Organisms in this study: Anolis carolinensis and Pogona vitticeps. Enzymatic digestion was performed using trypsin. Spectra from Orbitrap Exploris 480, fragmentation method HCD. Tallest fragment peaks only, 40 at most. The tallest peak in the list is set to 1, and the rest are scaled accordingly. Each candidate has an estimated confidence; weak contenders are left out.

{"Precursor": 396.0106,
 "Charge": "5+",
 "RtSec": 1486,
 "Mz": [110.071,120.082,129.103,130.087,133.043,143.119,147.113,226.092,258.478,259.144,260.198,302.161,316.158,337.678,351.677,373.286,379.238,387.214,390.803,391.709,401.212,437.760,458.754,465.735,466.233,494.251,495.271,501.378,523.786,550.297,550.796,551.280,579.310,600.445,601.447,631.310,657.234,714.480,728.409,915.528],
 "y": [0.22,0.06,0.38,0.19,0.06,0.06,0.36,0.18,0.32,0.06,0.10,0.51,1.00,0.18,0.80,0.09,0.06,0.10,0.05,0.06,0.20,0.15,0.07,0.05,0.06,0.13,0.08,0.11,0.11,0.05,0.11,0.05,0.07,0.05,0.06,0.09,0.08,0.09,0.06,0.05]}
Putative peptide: ARHEHAVEGDC(cam)NVKLLK (confident)
Theoretical neutral mass: 1975.0058 Da | Precursor error: +5.5 ppm | Explained intensity: 66% | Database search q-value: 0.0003 | Protein match: Alpha-2-HS-glycoprotein (AHSG, A0A6J0V3W9) | Taxon: Pogona vitticeps | Neutral mass: 1975.017 Da | Order not shown by the fragments: A1-E4
Fragment matches:
H immonium 110.071
y1-H2O 129.103
y1-NH3 130.087
C(cam) immonium 133.043
y1 147.113
y2 260.198
b5^2 316.158
b6^2 351.677
y3 373.286
b7^2 401.212
y7^2 437.760
b8^2 465.735
b4 494.251
y8^2 495.271
y4 501.378
y9^2 523.786
y10-H2O^2 579.310
y5 600.445
b5 631.310
y6 714.480